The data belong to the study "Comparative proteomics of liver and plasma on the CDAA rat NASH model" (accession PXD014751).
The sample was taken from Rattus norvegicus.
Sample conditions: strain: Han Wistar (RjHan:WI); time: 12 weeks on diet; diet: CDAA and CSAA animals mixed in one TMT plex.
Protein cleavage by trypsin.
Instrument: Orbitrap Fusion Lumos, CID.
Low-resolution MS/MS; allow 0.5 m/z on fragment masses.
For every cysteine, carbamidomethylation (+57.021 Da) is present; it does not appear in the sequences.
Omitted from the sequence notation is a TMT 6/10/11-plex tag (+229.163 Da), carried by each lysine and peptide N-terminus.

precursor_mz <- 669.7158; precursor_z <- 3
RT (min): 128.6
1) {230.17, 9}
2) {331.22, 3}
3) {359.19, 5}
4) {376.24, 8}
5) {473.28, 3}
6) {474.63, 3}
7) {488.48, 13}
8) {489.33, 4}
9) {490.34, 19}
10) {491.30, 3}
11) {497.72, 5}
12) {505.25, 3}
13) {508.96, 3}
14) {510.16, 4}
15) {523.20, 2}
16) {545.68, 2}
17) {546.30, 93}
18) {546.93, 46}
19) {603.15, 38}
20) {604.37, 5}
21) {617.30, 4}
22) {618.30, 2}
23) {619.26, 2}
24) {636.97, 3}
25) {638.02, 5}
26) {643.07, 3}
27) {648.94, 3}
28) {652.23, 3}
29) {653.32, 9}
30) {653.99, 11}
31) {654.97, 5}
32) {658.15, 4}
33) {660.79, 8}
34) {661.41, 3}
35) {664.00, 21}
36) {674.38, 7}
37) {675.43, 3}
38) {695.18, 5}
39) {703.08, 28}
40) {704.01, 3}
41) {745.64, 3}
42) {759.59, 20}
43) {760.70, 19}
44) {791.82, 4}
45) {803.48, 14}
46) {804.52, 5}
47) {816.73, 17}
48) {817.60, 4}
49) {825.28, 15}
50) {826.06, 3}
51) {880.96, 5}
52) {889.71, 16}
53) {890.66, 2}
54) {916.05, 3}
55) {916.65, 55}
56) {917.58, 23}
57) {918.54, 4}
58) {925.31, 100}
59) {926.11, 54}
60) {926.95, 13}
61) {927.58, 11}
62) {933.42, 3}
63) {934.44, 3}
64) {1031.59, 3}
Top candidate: EEMKDIEALNK
Estimated confidence: very strong, 99%
Molecular formula: C79[13C]12H154N17[15N]3O27S
Error: -3.5 ppm
Explained intensity: 49%
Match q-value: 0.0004
From protein: Aldo-keto reductase family 1 member D1 (Akr1d1, P31210)
Position in protein: 294-304
Measured neutral mass: 2006.126 Da
Order taken from the database: E2-K4
Peak assignments:
546.30 b5^2
916.65 y6
603.15 b6^2 or y3
703.08 b8^2
917.58 y6 isotope
664.00 precursor-H2O^3
759.59 b9^2
490.34 y2
816.73 b10^2
825.28 y10^2
803.48 y5
488.48 b2 or b4^2
376.24 y1
674.38 y4
804.52 y5 isotope
675.43 y4 isotope
491.30 y2 isotope
473.28 y2-NH3
331.22 a1
1031.59 y7